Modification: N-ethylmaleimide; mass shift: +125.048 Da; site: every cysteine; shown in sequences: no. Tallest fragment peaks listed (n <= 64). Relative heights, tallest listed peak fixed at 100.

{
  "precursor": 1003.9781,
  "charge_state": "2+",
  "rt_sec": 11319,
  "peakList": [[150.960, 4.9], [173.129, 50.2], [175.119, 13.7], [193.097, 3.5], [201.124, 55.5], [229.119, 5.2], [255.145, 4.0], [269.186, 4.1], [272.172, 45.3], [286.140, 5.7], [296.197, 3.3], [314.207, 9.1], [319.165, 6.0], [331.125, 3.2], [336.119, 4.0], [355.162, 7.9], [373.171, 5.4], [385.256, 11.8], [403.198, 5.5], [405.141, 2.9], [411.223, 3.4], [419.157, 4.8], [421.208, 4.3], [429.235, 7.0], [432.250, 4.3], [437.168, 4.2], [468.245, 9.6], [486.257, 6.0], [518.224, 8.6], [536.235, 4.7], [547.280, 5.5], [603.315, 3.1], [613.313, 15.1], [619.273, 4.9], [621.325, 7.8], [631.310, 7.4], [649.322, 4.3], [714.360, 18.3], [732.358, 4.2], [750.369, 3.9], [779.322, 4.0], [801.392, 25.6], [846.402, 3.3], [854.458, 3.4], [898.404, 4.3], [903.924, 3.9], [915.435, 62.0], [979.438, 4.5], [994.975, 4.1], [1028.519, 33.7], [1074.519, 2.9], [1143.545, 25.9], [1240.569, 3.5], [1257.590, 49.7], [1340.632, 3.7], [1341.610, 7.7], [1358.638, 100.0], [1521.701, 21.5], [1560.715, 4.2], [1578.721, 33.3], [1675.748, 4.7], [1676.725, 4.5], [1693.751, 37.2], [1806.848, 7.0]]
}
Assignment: SLLDGYTNDINSTCLPR - 99%
Modifications: only the fixed ones | Molecular formula: C85H135N23O31S | Theoretical neutral mass: 2005.9415 Da | Error: +0.1 ppm | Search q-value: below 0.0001 | Measured neutral mass: 2005.942 Da
Annotated peaks:
| m/z | ion |
|---|---|
| 173.129 | a_2 |
| 175.119 | y_1 |
| 201.124 | b_2 |
| 229.119 | int LD |
| 255.145 | y_2-NH3 |
| 272.172 | y_2 |
| 286.140 | int LDG |
| 296.197 | b_3-H2O |
| 314.207 | b_3 |
| 331.125 | int TND |
| 336.119 | int DGY |
| 385.256 | y_3 |
| 411.223 | b_4-H2O |
| 429.235 | b_4 |
| 437.168 | int DGYT |
| 468.245 | b_5-H2O |
| 486.257 | b_5 |
| 613.313 | y_4 |
| 621.325 | a_6 |
| 631.310 | b_6-H2O |
| 649.322 | b_6 |
| 714.360 | y_5 |
| 732.358 | b_7-H2O |
| 750.369 | b_7 |
| 801.392 | y_6 |
| 846.402 | b_8-H2O |
| 898.404 | y_7-NH3 |
| 903.924 | y_15²⁺ |
| 915.435 | y_7 |
| 979.438 | b_9 |
| 994.975 | precursor-H2O²⁺ |
| 1028.519 | y_8 |
| 1074.519 | b_10-H2O |
| 1143.545 | y_9 |
| 1240.569 | y_10-NH3 |
| 1257.590 | y_10 |
| 1340.632 | y_11-H2O |
| 1341.610 | y_11-NH3 |
| 1358.638 | y_11 |
| 1521.701 | y_12 |
| 1560.715 | y_13-H2O |
| 1578.721 | y_13 |
| 1675.748 | y_14-H2O |
| 1676.725 | y_14-NH3 |
| 1693.751 | y_14 |
| 1806.848 | y_15 |

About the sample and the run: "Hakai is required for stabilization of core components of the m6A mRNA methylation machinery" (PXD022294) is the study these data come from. The sample was taken from Drosophila melanogaster. Sample details: strain: S2R+; material: cells; genotype: control knockdown (lacZ dsRNA). Peptides were generated by digestion with trypsin. Fragment spectra were generated by HCD and measured on Q Exactive Plus.